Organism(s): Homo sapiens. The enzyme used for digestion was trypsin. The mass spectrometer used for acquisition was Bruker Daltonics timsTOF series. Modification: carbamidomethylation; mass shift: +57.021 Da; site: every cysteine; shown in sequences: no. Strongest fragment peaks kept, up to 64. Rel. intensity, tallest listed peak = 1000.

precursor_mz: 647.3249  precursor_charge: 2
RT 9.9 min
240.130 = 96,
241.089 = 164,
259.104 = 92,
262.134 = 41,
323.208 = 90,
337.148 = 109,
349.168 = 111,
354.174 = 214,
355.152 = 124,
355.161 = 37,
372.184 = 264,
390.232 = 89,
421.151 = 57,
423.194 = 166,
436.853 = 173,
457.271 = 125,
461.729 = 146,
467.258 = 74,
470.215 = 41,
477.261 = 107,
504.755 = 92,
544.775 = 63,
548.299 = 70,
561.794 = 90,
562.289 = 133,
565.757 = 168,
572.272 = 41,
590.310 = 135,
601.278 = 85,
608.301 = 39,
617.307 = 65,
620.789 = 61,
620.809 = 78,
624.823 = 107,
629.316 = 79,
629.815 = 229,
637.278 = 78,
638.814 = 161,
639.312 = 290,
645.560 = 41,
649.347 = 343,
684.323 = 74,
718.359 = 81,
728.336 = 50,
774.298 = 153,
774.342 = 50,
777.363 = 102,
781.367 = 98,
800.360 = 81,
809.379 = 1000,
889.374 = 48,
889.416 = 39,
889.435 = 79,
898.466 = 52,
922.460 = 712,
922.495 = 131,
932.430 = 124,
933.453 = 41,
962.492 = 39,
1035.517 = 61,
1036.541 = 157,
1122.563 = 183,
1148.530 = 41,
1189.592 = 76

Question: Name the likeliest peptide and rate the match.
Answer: NGSLICTASKDK - 99%

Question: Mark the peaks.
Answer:
- 262.134: y2
- 390.232: y3
- 477.261: y4
- 548.299: y5
- 649.347: y6
- 809.379: y7
- 922.460: y8
- 461.729: y8(2+)
- 1122.563: y10
- 561.794: y10(2+)
- 590.310: y11(2+)
- 259.104: b3
- 372.184: b4
- 241.089: b3-H2O
- 354.174: b4-H2O
- 355.161: b4-NH3
- 467.258: b5-H2O
- 728.336: b7-H2O
- 800.360: b8-NH3
- 565.757: b11-NH3(2+)
- 638.814: parent-NH3(2+)